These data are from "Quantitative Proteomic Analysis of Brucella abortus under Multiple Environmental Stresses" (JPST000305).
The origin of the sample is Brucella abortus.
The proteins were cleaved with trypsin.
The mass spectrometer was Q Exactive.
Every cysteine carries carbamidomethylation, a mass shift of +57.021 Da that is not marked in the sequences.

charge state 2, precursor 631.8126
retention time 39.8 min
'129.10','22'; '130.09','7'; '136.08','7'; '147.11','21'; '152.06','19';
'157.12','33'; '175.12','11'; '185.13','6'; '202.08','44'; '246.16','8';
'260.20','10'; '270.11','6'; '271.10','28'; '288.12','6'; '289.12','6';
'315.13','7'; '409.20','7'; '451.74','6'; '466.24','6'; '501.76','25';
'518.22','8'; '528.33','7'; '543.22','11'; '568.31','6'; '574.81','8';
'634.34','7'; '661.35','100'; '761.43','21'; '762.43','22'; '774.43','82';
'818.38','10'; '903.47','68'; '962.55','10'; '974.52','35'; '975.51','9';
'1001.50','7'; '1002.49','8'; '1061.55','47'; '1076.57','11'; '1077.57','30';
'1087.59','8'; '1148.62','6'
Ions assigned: y1 (175.12); internal-LA (185.13); b2 (202.08); y2 (246.16); internal-SAE-H2O (270.11); b3-H2O (271.10); internal-SAE (288.12); b3 (289.12); y6 (661.35); y7 (774.43); y8 (903.47); y9 (974.52); y10 (1061.55)
Top hit: SNSAEIGMNLAR (near certain)
Monoisotopic mass: 1261.6085 Da | Precursor mass error: +1.7 ppm | Share of listed intensity explained: 55% | Cleavages seen: 7 of 11 | From protein: Transcriptional regulator, Cro/CI family (BruAb1_1831, Q57B38) | Species: Brucella abortus | Measured neutral mass: 1261.611 Da | Order not shown by the fragments: S1-N2, G7-L10